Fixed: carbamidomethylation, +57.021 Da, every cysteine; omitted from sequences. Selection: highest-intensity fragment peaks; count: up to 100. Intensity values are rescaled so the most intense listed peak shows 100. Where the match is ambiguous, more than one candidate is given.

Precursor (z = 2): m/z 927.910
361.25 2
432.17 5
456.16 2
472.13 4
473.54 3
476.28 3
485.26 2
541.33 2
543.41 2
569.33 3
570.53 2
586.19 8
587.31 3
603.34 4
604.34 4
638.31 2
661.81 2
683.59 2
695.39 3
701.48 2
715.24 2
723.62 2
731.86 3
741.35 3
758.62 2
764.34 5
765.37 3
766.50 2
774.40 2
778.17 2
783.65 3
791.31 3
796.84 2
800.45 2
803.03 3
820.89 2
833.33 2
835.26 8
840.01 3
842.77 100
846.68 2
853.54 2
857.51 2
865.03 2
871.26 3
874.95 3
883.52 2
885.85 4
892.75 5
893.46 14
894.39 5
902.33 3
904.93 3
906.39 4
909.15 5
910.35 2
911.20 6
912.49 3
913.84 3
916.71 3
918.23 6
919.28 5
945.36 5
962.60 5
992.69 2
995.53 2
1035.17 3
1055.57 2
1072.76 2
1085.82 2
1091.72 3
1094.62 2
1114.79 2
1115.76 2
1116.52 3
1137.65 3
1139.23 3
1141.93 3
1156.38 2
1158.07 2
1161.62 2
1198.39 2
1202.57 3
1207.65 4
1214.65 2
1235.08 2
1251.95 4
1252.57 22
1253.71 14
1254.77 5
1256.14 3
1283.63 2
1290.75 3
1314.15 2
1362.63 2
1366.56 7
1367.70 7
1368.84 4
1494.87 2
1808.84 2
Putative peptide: no confident match

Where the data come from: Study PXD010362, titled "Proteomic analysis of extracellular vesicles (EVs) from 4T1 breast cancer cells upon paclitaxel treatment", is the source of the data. The sample comes from Mus musculus. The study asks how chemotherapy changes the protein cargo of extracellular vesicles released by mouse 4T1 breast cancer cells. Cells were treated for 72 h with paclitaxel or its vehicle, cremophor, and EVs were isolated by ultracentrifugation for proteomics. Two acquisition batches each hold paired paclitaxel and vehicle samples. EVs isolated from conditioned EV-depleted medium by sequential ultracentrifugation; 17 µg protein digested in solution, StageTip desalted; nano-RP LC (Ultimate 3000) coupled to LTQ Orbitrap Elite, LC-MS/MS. Experimental condition: strain: 4T1; material: extracellular vesicles; treatment: vehicle (cremophor); time: 72 h; medium: EV-depleted medium with 5% FBS. Acquisition instrument: LTQ Orbitrap Elite. Expect fragment mass errors of up to 0.5 m/z.